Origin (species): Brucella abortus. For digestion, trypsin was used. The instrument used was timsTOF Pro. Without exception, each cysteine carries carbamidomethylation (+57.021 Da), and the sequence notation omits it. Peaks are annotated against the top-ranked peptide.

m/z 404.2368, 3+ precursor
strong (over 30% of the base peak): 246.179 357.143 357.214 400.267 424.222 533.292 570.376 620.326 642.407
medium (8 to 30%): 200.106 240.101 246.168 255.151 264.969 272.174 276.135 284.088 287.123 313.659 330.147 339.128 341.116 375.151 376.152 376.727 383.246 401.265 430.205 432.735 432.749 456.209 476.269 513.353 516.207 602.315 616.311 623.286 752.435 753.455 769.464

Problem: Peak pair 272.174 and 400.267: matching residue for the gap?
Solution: Peak-to-peak difference 128.093; matches lysine (K), residue mass 128.095.

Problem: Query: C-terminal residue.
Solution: Arginine (R)

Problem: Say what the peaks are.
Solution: y2+ +PR at 272.174, y3+ +K at 400.267, y4+ +I at 513.353, y5+ +G at 570.376, y7+ +QA at 769.464, y3-NH3+ at 383.246, y7-NH3+ at 752.435, y7-NH3++ at 376.727, y9-H2O++ at 476.269, b4-H2O+ at 424.222

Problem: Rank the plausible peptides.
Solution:
- QIAEQAGIKPR | very high